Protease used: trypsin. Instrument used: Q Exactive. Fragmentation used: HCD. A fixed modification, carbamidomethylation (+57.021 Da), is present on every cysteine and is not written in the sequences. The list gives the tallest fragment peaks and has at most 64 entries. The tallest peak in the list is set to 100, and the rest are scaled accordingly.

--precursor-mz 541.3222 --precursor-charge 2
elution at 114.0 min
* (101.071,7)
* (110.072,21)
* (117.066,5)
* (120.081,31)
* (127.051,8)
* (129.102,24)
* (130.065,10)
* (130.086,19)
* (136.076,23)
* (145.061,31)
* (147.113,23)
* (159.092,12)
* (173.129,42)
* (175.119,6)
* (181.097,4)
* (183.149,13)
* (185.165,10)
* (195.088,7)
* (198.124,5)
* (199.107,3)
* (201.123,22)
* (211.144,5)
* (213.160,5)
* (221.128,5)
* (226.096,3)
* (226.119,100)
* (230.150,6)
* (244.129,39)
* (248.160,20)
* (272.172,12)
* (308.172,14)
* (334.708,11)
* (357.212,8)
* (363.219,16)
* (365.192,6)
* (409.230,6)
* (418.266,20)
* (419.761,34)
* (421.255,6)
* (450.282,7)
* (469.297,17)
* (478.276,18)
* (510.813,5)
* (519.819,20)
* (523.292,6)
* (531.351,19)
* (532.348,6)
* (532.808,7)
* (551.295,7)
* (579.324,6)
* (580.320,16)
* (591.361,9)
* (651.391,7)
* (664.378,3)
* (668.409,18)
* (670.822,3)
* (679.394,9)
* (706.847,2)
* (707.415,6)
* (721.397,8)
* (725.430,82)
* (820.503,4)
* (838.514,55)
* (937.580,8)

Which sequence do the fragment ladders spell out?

The precursor's neutral mass is 1080.630 Da, given m/z 541.3222 and charge 2+.

y series | from C-terminus | start H2O + H+ (19.018):
y1 147.113: +128.095 = K
y2 248.160: +101.047 = T
y4 418.266: +170.106 = a gap that may be A + V, or G + L/I (this step gives no order)
y5 531.351: +113.085 = L/I
y6 668.409: +137.058 = H
y7 725.430: +57.021 = G
y8 838.514: +113.084 = L/I
y9 937.580: +99.066 = V
MH+ - last y ion: 144.06 = a gap that may be G + S (this step gives no order)

b series, reading in from the N-terminus, initial value a proton (1.007):
b? 145.061: +144.054 = a gap that may be G + S (this step gives no order)
b? 244.129: +99.068 = V
b? 357.212: +113.083 = L/I
b? 551.295: +194.083 = a gap that may be G + H (this step gives no order)
b? 664.378: +113.083 = L/I
b? 721.397: +57.019 = G
From the last b ion to the whole peptide (MH+ - H2O): 342.23 = an unresolved gap

Joining the ladders at b 721.397 and y 248.160: 113.09 = L/I

These steps get as far as <144.054>VLGHLGLTK, leaving the gaps open. L is written for L/I.

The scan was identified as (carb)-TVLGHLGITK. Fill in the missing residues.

144.054 = (carb)-T (calculated 144.053)
Calculated mass 1080.629 Da; observed 1080.630 Da.

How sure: probable, 90%
Interpreted peaks:
imm H: 110.072
a1+: 117.066
y1-H2O+: 129.102
y1-NH3+: 130.086
b1+: 145.061
y1+: 147.113
int VL-CO: 185.165
int GH: 195.088
int VL: 213.160
b2-H2O+: 226.119
y2-H2O+: 230.150
b2+: 244.129
y2+: 248.160
int LGH: 308.172
y6++: 334.708
b3+: 357.212
y7++: 363.219
int GHLG: 365.192
y4+: 418.266
y8++: 419.761
int LGHL: 421.255
y9++: 469.297
y5+: 531.351
precursor-NH3++: 532.808
b5+: 551.295
b6+: 664.378
y6+: 668.409
y7-H2O+: 707.415
b7+: 721.397
y7+: 725.430
y8-H2O+: 820.503
y8+: 838.514
y9+: 937.580